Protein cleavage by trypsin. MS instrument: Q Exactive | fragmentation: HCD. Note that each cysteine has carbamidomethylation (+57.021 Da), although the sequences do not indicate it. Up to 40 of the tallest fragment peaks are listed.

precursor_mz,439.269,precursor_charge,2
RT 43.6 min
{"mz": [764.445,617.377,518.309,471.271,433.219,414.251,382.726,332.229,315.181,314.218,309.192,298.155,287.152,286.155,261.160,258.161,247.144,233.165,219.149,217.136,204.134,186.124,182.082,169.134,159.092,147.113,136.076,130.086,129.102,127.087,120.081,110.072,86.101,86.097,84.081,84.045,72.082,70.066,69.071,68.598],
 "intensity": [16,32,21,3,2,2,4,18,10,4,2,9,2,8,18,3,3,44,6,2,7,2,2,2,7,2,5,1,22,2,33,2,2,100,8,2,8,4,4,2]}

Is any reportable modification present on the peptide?
Modifications to report: none.

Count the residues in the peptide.
The peptide is 7 residues long.

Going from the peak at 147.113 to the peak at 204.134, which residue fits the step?
Peak-to-peak difference 57.021; matches glycine (G), residue mass 57.021.

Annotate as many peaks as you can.
72.082 [immonium V], 84.081 [immonium K-NH3], 86.097 [immonium L/I], 120.081 [immonium F], 129.102 [y1-H2O+], 130.086 [y1-NH3+], 147.113 [y1+], 159.092 [immonium W], 186.124 [y2-H2O+], 204.134 [y2+], 219.149 [FV-CO internal], 233.165 [a2+], 247.144 [FV internal], 258.161 [VW-CO internal], 261.160 [b2+], 286.155 [VW internal], 309.192 [y5++], 314.218 [y3-H2O+], 315.181 [WK internal], 332.229 [y3+], 382.726 [y6++], 414.251 [VWK internal], 471.271 [VWKG internal], 518.309 [y4+], 617.377 [y5+], 764.445 [y6+]

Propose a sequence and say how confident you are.
IFVWKGK (confidence 99%)